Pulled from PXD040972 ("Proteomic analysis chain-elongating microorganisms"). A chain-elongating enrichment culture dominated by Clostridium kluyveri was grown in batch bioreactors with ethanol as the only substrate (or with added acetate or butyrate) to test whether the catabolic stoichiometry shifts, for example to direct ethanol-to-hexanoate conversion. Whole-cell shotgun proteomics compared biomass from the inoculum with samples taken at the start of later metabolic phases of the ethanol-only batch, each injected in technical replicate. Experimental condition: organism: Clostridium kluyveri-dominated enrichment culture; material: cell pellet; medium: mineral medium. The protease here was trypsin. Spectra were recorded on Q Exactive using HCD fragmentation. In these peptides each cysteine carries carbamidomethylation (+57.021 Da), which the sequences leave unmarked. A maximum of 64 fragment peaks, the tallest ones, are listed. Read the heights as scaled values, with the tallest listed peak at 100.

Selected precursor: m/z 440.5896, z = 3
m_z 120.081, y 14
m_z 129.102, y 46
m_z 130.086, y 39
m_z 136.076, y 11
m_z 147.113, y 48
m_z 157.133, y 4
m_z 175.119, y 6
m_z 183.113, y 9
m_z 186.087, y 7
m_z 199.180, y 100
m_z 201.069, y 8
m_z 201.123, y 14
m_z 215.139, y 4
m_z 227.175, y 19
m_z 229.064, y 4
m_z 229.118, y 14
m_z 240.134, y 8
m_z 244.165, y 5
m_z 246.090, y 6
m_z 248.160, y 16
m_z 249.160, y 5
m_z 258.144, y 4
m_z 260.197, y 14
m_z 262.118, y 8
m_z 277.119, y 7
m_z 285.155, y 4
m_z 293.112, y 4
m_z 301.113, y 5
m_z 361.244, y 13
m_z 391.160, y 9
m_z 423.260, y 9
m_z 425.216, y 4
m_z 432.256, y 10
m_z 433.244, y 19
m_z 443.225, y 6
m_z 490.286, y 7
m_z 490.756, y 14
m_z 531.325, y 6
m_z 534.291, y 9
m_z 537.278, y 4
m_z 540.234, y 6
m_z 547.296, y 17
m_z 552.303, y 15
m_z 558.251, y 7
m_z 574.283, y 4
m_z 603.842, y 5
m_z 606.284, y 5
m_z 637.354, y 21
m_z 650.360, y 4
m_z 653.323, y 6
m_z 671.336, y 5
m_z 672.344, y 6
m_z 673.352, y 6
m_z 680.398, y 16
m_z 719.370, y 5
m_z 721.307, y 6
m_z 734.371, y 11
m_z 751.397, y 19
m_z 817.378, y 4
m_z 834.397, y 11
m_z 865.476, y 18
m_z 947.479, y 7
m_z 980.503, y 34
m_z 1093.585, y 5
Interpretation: IILDGQKEYLK
Reliability: 0.99
Alternative assignments: none close
Precursor mass error: -2.0 ppm | Matched intensity: 64% | Bond coverage: 9 of 10 | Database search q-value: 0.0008 | Precursor neutral mass: 1318.747 Da | Order not shown by the fragments: G5-Q6
Assignments:
m/z 129.102: y1-H2O
m/z 130.086: y1-NH3
m/z 136.076: imm Y
m/z 147.113: y1
m/z 186.087: internal GQ
m/z 199.180: a2
m/z 201.123: internal LD-CO
m/z 227.175: b2
m/z 229.118: internal LD
m/z 240.134: internal KE-H2O
m/z 258.144: internal KE
m/z 260.197: y2
m/z 293.112: internal EY
m/z 301.113: internal DGQ
m/z 423.260: y3
m/z 433.244: y7^2
m/z 443.225: internal GQKE
m/z 490.756: y8^2
m/z 534.291: y4-H2O
m/z 547.296: y9^2
m/z 552.303: y4
m/z 603.842: y10^2
m/z 680.398: y5
m/z 865.476: y7
m/z 980.503: y8
m/z 1093.585: y9